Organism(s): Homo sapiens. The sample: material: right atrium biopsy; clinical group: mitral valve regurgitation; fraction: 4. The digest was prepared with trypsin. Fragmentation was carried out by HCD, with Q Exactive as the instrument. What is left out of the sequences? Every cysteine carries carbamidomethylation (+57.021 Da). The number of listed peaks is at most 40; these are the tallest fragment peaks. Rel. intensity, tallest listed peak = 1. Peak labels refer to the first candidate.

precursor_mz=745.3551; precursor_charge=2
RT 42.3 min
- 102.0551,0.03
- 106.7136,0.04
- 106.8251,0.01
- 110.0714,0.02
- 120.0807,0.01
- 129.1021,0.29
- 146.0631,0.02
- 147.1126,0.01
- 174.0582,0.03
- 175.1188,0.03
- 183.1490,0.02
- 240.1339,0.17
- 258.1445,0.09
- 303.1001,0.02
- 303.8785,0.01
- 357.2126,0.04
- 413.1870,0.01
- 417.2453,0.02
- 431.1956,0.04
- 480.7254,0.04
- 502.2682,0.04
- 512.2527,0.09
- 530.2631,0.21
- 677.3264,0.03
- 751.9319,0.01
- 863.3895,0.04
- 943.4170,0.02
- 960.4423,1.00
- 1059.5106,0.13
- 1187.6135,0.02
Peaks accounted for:
m/z 175.1188: y1 +R
m/z 417.2453: y3 +IE
m/z 677.3264: y5 +ME
m/z 863.3895: y7 +GE
m/z 960.4423: y8 +P
m/z 480.7254: y8++
m/z 1059.5106: y9 +V
m/z 1187.6135: y10 +K
m/z 174.0582: b1 +(ac)-M
m/z 303.1001: b2 +E
m/z 431.1956: b3 +K
m/z 530.2631: b4 +V
m/z 943.4170: y8-NH3
m/z 413.1870: b3-H2O
m/z 512.2527: b4-H2O
m/z 146.0631: a1
m/z 502.2682: a4
m/z 240.1339: int. EK-H2O
m/z 258.1445: int. EK
m/z 357.2126: int. EKV
m/z 102.0551: E immonium
First choice: (ac)-MEKVPGEMEIER
Reliability: 99%
Formula: C62H104N16O22S2 | Monoisotopic mass: 1488.6953 Da | Mass error: +0.3 ppm | Explained intensity: 83% | Source protein: Cytoglobin (CYGB, Q8WWM9) | Precursor neutral mass: 1488.696 Da